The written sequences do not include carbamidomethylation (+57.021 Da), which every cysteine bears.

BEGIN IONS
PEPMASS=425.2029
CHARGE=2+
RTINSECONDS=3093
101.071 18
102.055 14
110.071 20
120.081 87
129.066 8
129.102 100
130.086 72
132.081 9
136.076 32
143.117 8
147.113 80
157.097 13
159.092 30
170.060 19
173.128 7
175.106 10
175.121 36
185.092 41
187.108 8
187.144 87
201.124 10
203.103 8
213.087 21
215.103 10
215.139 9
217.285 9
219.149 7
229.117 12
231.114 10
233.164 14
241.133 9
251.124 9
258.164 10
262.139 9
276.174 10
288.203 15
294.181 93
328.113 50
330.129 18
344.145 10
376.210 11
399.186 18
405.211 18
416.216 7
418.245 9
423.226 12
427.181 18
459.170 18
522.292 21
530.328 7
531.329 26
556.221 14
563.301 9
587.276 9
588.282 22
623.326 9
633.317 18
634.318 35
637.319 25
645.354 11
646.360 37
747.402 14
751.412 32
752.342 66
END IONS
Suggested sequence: PDDVEFK (prob. 99%)
Modified residues: none
Intensity explained: 56%
Bond coverage: 6 of 6
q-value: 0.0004
Precursor neutral mass: 848.391 Da
Ions assigned: y1 147.113 | y2 294.181 | y3 423.226 | y4 522.292 | y5 637.319 | y6 752.342 | b2 213.087 | b3 328.113 | b4 427.181 | b5 556.221 | y1-H2O 129.102 | y1-NH3 130.086 | y3-H2O 405.211 | a2 185.092 | a4 399.186 | DV-CO internal 187.108 | VE-CO internal 201.124 | DV internal 215.103 | VE internal 229.117 | DDV internal 330.129 | DVE internal 344.145 | DDVE internal 459.170 | imm. E 102.055 | imm. F 120.081

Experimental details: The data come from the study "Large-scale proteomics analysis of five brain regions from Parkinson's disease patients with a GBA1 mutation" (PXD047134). Taxon: Homo sapiens. The proteins had been digested by trypsin. The instrument was Q Exactive HF, and the fragmentation method was HCD.